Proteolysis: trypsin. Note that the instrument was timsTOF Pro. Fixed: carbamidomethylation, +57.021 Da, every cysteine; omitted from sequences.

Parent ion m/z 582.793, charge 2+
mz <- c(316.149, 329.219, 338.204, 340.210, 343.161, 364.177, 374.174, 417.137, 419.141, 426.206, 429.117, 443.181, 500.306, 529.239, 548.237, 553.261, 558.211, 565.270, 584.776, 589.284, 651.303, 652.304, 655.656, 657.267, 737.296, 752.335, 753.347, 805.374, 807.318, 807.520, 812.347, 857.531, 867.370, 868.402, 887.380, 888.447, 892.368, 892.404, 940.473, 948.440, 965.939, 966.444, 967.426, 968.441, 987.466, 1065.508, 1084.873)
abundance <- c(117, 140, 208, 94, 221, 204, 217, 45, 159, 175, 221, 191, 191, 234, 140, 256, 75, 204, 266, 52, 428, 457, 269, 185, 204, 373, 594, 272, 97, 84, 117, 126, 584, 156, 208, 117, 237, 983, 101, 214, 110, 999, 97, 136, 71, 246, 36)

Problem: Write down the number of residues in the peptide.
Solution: 10 amino acid residues.

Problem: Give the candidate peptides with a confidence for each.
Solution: VVVDTPEDYK (0.99)

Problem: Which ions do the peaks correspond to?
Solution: internal VDT 316.149, y5 651.303, y6 752.335, y7 867.370, y8-H2O 948.440, y8 966.444, y9 1065.508

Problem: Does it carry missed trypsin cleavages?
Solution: It has none.

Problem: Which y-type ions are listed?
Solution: y5, y6, y7, y8 and y9.

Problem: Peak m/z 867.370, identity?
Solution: m/z 867.370 is labelled y7, which refers to the last 7 residues (DTPEDYK), charge 1+.